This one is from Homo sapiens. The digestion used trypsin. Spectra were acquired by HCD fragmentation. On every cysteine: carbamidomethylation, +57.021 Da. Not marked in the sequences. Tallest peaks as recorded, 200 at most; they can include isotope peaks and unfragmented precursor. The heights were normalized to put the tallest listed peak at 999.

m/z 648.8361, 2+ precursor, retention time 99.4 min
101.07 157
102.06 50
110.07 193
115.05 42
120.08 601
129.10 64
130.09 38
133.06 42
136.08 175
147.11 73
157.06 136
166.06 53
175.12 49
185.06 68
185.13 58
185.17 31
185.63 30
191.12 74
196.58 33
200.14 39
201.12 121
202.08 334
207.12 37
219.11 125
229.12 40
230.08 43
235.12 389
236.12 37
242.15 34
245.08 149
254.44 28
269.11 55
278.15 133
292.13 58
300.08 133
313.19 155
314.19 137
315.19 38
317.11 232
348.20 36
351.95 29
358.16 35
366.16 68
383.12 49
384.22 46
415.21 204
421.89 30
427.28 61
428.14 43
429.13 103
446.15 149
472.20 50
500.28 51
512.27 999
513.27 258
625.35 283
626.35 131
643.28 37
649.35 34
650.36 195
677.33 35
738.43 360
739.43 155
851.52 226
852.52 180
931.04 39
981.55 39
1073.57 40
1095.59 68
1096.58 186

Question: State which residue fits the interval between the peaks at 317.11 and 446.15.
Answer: Peak-to-peak difference 129.04; matches glutamate (E), residue mass 129.04.

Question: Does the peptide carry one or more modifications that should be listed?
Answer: Nope.

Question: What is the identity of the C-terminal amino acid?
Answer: Lysine [K].

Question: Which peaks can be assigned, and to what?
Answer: 102.06 is E immonium, 110.07 is H immonium, 129.10 is y1-H2O, 130.09 is y1-NH3, 147.11 is y1, 185.06 is b2-NH3, 202.08 is b2, 207.12 is internal PH-CO, 230.08 is internal ND, 235.12 is internal PH, 236.12 is internal PH isotope, 245.08 is internal DE, 269.11 is internal HM, 278.15 is y2, 300.08 is b3-NH3, 317.11 is b3, 348.20 is internal LPH, 358.16 is internal DEL, 366.16 is internal PHM, 415.21 is y3, 428.14 is b4-H2O, 429.13 is b4-NH3, 446.15 is b4, 472.20 is internal NDEL, 512.27 is y4, 513.27 is y4 isotope, 625.35 is y5, 738.43 is y6, 739.43 is y6 isotope, 851.52 is y7, 852.52 is y7 isotope, 1095.59 is y9

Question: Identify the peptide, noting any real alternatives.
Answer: SNDELLLPHMK (confidence 99%)